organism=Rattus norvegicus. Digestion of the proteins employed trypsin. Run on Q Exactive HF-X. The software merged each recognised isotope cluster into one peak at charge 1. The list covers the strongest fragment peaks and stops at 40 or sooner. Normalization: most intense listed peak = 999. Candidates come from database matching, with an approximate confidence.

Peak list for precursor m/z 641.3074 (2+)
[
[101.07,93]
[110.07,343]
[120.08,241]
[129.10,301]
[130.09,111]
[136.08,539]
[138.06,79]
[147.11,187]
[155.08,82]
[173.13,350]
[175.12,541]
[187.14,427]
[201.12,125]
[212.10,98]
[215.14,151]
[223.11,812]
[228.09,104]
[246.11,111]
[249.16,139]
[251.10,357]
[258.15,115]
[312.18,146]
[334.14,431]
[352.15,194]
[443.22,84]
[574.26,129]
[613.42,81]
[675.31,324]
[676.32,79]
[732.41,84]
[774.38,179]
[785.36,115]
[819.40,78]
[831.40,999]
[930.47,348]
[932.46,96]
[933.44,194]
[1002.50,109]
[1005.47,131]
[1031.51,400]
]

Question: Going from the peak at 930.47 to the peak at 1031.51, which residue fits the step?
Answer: The observed gap, 101.04, agrees with the residue mass of threonine (T), 101.05.

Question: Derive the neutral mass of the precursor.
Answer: From (m/z − 1.00728) × 2 we get 1280.600 Da.

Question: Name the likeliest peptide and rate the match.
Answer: SYTVGVTMMHR (0.99)

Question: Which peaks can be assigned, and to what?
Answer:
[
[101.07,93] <none>
[110.07,343] <Imm-H>
[120.08,241] <none>
[129.10,301] <none>
[130.09,111] <none>
[136.08,539] <Imm-Y>
[138.06,79] <none>
[147.11,187] <none>
[155.08,82] <none>
[173.13,350] <int TV-CO>
[175.12,541] <y1>
[187.14,427] <none>
[201.12,125] <int TV>
[212.10,98] <none>
[215.14,151] <none>
[223.11,812] <a2>
[228.09,104] <none>
[246.11,111] <none>
[249.16,139] <none>
[251.10,357] <b2>
[258.15,115] <none>
[312.18,146] <y2>
[334.14,431] <b3-H2O>
[352.15,194] <b3>
[443.22,84] <y3>
[574.26,129] <y4>
[613.42,81] <none>
[675.31,324] <y5>
[676.32,79] <none>
[732.41,84] <none>
[774.38,179] <y6>
[785.36,115] <none>
[819.40,78] <none>
[831.40,999] <y7>
[930.47,348] <y8>
[932.46,96] <none>
[933.44,194] <none>
[1002.50,109] <none>
[1005.47,131] <none>
[1031.51,400] <y9>
]

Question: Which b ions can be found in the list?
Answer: b2 and b3.

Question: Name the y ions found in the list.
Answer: y1, y2, y3, y4, y5, y6, y7, y8 and y9.

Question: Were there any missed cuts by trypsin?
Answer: No missed sites.

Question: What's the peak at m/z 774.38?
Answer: The ion y6 accounts for m/z 774.38: the last 6 residues (VTMMHR), charge 1+.